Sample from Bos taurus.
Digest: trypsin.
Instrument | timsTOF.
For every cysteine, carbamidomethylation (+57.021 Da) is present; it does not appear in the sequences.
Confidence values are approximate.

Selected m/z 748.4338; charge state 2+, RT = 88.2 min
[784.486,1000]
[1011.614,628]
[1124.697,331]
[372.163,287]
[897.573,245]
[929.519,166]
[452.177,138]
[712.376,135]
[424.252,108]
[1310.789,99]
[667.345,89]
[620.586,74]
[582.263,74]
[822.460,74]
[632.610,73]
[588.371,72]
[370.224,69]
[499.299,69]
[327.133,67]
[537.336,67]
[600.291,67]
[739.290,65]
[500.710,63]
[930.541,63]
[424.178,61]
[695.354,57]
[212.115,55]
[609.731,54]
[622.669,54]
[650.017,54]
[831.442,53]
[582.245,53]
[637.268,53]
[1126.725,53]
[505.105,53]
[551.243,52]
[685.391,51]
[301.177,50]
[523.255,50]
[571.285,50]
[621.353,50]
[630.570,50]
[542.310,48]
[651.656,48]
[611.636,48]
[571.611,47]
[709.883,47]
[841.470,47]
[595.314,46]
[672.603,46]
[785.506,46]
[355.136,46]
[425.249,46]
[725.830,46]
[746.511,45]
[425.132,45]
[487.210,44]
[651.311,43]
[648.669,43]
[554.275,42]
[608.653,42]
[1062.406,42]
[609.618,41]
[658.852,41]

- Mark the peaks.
  b3-NH3 355.14 | b3 372.16 | int(NLPV) 424.25 | int(PVLNL) 537.34 | b5-NH3 582.26 | y5 588.37 | b6-NH3 695.35 | b6 712.38 | y7 784.49 | y8 897.57 | y9 1011.61 | y10 1124.70 | y11 1310.79

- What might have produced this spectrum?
  GQWINLPVLNLTK (prob. 0.99)